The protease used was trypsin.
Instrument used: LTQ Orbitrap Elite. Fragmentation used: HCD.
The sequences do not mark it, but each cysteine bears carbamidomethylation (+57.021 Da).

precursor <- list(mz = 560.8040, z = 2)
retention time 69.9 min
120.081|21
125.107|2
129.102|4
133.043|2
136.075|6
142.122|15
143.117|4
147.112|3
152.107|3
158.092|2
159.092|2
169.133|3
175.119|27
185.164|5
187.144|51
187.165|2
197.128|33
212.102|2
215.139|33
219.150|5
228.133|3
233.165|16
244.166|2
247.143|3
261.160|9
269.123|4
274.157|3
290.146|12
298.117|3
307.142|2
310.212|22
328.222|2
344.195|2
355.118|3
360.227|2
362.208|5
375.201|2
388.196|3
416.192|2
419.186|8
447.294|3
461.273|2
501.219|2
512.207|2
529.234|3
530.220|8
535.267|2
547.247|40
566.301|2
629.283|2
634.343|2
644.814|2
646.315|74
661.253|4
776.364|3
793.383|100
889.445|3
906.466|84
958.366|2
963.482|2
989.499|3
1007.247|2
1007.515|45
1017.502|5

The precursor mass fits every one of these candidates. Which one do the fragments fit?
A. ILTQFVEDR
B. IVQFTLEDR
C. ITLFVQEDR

C: ITLFVQEDR. The counts of b and y ions that match are 6 for A, 4 for B and 10 for C.

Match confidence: 0.99
Ion assignments:
immonium F 120.081
y1-NH3 158.092
y1 175.119
a2 187.144
b2-H2O 197.128
b2 215.139
internal FV-CO 219.150
internal VQ 228.133
internal LF-CO 233.165
internal FV 247.143
internal LF 261.160
y2 290.146
b3-H2O 310.212
b3 328.222
internal TLF-H2O 344.195
internal LFV 360.227
internal TLF 362.208
internal FVQ 375.201
y3 419.186
internal TLFV 461.273
y4-H2O 529.234
y4-NH3 530.220
y4 547.247
y5-NH3 629.283
y5 646.315
y6-NH3 776.364
y6 793.383
y7-NH3 889.445
y7 906.466
y8-H2O 989.499
y8 1007.515